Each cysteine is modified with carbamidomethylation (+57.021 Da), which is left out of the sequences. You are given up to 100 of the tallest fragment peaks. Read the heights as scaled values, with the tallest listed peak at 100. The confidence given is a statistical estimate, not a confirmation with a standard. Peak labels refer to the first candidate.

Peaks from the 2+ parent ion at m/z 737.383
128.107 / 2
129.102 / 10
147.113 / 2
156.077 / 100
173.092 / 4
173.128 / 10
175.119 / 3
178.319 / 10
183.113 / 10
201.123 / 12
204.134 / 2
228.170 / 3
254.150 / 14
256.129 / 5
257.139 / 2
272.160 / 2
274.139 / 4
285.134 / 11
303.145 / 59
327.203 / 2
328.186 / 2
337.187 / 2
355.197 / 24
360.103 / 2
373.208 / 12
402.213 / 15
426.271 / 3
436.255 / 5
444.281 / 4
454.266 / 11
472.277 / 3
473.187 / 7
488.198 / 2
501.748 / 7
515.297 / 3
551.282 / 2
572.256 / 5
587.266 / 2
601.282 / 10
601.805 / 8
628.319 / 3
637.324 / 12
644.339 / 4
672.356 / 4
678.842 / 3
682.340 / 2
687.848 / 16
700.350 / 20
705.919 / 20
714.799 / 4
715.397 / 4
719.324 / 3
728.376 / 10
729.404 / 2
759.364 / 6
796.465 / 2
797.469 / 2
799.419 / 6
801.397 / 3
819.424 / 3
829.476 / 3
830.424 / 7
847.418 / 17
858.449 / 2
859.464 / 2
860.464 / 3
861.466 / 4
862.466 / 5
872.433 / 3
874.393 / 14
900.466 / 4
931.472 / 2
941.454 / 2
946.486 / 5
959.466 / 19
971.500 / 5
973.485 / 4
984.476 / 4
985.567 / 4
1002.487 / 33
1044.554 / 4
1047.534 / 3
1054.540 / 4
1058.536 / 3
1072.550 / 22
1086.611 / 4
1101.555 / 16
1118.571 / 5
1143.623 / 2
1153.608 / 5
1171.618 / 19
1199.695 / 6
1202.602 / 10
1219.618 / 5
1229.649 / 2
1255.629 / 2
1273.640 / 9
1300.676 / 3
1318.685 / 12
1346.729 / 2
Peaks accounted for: y1 at 156.08; int(TA) at 173.09; a2 at 173.13; b2-H2O at 183.11; b2 at 201.12; int(VK) at 228.17; b3-H2O at 254.15; int(TAT-H2O) at 256.13; b3 at 272.16; int(TAT) at 274.14; y2-H2O at 285.13; y2 at 303.15; b4-H2O at 355.20; int(DDE) at 360.10; b4 at 373.21; y3 at 402.21; a5 at 444.28; b5-H2O at 454.27; b5 at 472.28; int(DDEI) at 473.19; int(KDDE) at 488.20; y8 2+ at 501.75; y4 at 515.30; y9 2+ at 551.28; y10 2+ at 601.81; y11-H2O 2+ at 628.32; y11 2+ at 637.32; y5 at 644.34; y12-H2O 2+ at 678.84; y12 2+ at 687.85; b7 at 715.40; prec-H2O 2+ at 728.38; y6 at 759.36; b8 at 830.42; y7 at 874.39; a9 at 931.47; b9-H2O at 941.45; b9 at 959.47; y8-H2O at 984.48; y8 at 1002.49; a10 at 1044.55; b10-H2O at 1054.54; b10 at 1072.55; y9 at 1101.56; a11 at 1143.62; b11-H2O at 1153.61; b11 at 1171.62; y10 at 1202.60; y11-H2O at 1255.63; y11 at 1273.64; b12-H2O at 1300.68; b12 at 1318.69
Proposed peptides:
1. VTATVKDDEIVFH	confident
PTMs: none
Theoretical neutral mass: 1472.7511 Da
Share of listed intensity explained: 72%
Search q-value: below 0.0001
Precursor neutral mass: 1472.751 Da
Likely co-fragmented peptide: KM[Oxidation]LTGVNVLADAVK/2 at m/z 737.92, with y1 at 147.11; y8 at 829.48; b8 at 859.46; y10 at 985.57; y11 at 1086.61; y12 at 1199.70; b12 at 1229.65; y13 at 1346.73

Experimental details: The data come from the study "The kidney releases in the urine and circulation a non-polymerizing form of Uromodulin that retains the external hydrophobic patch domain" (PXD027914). Conditions of this sample: organism: Homo sapiens; method: Orbitrap Fusion Lumos, trypsin digest, EThcD. Digestion enzyme: trypsin. Which fragmentation method? HCD.